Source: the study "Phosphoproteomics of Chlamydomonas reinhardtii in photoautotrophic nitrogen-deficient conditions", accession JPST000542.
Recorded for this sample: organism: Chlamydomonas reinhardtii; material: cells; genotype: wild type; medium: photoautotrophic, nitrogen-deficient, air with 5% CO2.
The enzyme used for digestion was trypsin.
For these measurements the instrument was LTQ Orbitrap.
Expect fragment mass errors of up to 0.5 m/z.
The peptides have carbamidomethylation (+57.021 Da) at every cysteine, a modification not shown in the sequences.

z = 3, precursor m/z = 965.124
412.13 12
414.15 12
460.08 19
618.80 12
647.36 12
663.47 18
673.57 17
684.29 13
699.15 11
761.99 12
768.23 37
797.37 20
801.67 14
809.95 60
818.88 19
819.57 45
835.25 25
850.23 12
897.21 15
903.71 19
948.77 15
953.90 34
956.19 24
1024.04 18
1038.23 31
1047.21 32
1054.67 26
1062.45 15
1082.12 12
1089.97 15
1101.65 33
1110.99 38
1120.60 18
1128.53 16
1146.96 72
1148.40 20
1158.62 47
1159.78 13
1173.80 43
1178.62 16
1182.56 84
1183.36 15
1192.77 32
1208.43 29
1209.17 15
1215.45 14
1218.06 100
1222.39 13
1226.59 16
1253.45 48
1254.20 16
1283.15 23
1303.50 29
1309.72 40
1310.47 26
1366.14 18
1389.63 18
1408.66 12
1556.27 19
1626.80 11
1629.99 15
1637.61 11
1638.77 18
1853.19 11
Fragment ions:
1146.96 b27^2
809.95 b19-18^2
1253.45 b30^2
1158.62 y13
1309.72 b31^2
1110.99 b26^2
953.90 b22^2
1101.65 y12
1047.21 b24^2
1038.23 b24-18^2
1303.50 y29^2
956.19 y21-98^2
460.08 y4
818.88 b19^2
673.57 y7
1226.59 b15
1062.45 b26-98^2
897.21 b21^2
948.77 y20^2
801.67 y9
684.29 b17-98^2
1159.78 y13 M+1
Sequences that fit: {"SGSGAAGSAAPALDLAS(+79.97)TAVGNDAGAAAAALEK": 0.45, "S(+79.97)GSGAAGSAAPALDLASTAVGNDAGAAAAALEK": 0.15, "SGSGAAGSAAPALDLAST(+79.97)AVGNDAGAAAAALEK": 0.15, "SGSGAAGS(+79.97)AAPALDLASTAVGNDAGAAAAALEK": 0.10}
The doubt is over which residue is modified.